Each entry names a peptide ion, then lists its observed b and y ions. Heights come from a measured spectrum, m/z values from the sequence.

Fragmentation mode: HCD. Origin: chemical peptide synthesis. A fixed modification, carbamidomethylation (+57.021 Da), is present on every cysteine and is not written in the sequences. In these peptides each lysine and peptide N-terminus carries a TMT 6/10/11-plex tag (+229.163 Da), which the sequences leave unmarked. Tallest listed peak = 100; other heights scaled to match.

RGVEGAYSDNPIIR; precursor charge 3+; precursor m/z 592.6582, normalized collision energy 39
175.119 50 y1
193.639 4 b1++
222.150 7 b2++
249.674 10 y4++
271.684 4 b3++
288.203 11 y2
306.695 1 y5++
336.206 33 b4++
364.716 23 b5++
400.235 31 b6++
401.287 9 y3
481.766 23 b7++
498.340 53 y4
525.282 8 b8++
542.361 2 b3
582.796 100 b9++
612.383 63 y5
617.807 3 y11++
639.817 89 b10++
671.404 5 b4
688.344 9 b11++
727.410 18 y6
728.425 14 b5
744.886 4 b12++
799.462 17 b6
801.428 3 b13++
814.442 34 y7
962.526 2 b7
977.505 10 y8
1048.542 2 y9
1049.558 2 b8
1105.564 7 y10
1164.585 5 b9
1278.628 3 b10

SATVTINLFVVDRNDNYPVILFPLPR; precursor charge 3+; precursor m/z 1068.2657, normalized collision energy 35
175.119 26 y1
272.172 19 y2
317.202 23 b1
385.256 3 y3
388.239 21 b2
482.309 24 y4
489.287 30 b3
588.355 29 b4
629.377 20 y5
689.403 33 b5
742.461 13 y6
802.487 23 b6
823.477 11 b13++
855.545 9 y7
857.475 100 y14++
880.499 16 b14++
914.989 6 y15++
916.530 31 b7
938.012 83 b15++
964.523 4 y16++
995.034 23 b16++
1014.057 6 y17++
1029.614 26 b8
1051.666 47 y9
1076.565 37 b17++
1087.591 10 y18++
1125.092 7 b18++
1144.134 9 y19++
1174.626 44 b19++
1176.683 19 b9
1201.155 16 y20++
1214.730 16 y10
1231.168 31 b20++
1257.697 11 y21++
1275.751 14 b10
1287.710 69 b21++
1308.221 34 y22++
1328.772 81 y11
1357.755 20 y23++
1361.244 14 b22++
1408.279 21 y24++
1443.799 49 y12
1489.846 14 b12
1514.839 26 b25++
1557.842 11 y13

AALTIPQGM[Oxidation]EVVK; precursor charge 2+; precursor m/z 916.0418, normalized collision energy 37
301.207 27 b1
372.244 47 b2
376.276 38 y1
475.344 23 y2
485.328 51 b3
566.815 2 y8++
574.413 13 y3
586.376 100 b4
699.460 41 b5
703.455 8 y4
907.512 2 y6
924.572 2 b7
981.593 2 b8
1132.623 7 y8

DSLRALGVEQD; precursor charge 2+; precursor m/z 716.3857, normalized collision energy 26
262.103 15 y2
345.197 27 b1
386.729 3 b5++
391.146 8 y3
432.229 3 b2
443.271 9 b6++
471.782 6 b7++
521.316 14 b8++
585.838 80 b9++
649.867 100 b10++
660.320 4 y6
701.414 14 b4
731.357 6 y7
772.451 4 b5
885.536 6 b6
887.458 3 y8
1041.625 12 b8
1087.574 29 y10
1170.668 13 b9

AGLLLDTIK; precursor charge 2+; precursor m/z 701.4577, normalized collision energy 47
301.207 43 b1
358.229 86 b2
376.276 69 y1
471.313 100 b3
489.360 16 y2
584.397 51 b4
590.407 36 y3
697.481 13 b5
705.434 10 y4
812.508 38 b6
818.518 7 y5
913.556 7 b7
931.603 3 y6
1026.640 1 b8
1101.708 1 y8

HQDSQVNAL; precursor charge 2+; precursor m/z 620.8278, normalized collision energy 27
132.102 2 y1
203.139 6 y2
317.182 13 y3
349.177 2 b4++
367.229 4 b1
413.206 57 b5++
416.250 3 y4
462.740 46 b6++
495.288 4 b2
519.762 100 b7++
555.281 99 b8++
610.315 9 b3
697.347 6 b4
825.405 25 b5
924.474 30 b6
1038.517 5 b7

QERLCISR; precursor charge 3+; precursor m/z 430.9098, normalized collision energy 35
175.119 100 y1
262.151 35 y2
322.190 34 b3++
358.229 40 b1
375.235 37 y3
378.732 14 b4++
402.729 22 y6++
458.747 42 b5++
467.250 17 y7++
487.271 42 b2
515.289 9 b6++
535.266 83 y4
558.805 28 b7++
648.350 45 y5
916.487 23 b5

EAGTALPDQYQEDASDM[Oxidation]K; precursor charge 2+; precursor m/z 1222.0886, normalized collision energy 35
359.213 26 b1
376.276 23 y1
430.250 12 b2
487.271 13 b3
523.311 16 y2
588.319 39 b4
638.338 4 y3
659.356 100 b5
725.370 4 y4
772.440 96 b6
796.407 13 y5
911.434 7 y6
984.520 30 b8
1040.477 4 y7
1112.578 13 b9
1168.535 5 y8
1275.642 6 b10
1403.700 4 b11
1459.657 6 y10
1532.743 4 b12
1647.770 11 b13
1671.737 19 y12
1718.807 3 b14
1920.866 6 b16

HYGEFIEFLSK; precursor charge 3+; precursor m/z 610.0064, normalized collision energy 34
288.700 2 y3++
294.161 4 b3++
358.682 29 b4++
367.229 9 b1
376.276 27 y1
432.216 66 b5++
463.308 100 y2
488.758 14 b6++
530.292 6 b2
553.279 40 b7++
576.392 40 y3
587.314 3 b3
626.814 4 b8++
716.357 27 b4
723.460 25 y4
852.503 18 y5
863.425 32 b5
965.587 1 y6
976.509 8 b6
1105.552 12 b7
1252.620 2 b8

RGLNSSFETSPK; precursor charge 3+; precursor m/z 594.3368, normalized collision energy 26
237.168 33 y2++
280.684 9 y3++
331.208 1 y4++
335.714 3 b4++
376.276 12 y1
379.230 3 b5++
422.746 13 b6++
469.263 1 y6++
473.328 100 y2
496.280 21 b7++
560.361 35 y3
560.801 68 b8++
611.325 47 b9++
654.841 63 b10++
661.408 39 y4
790.451 14 y5
844.484 4 b6
937.519 3 y6
991.552 4 b7
1024.551 1 y7
1120.595 6 b8
1221.642 2 b9
1308.675 2 b10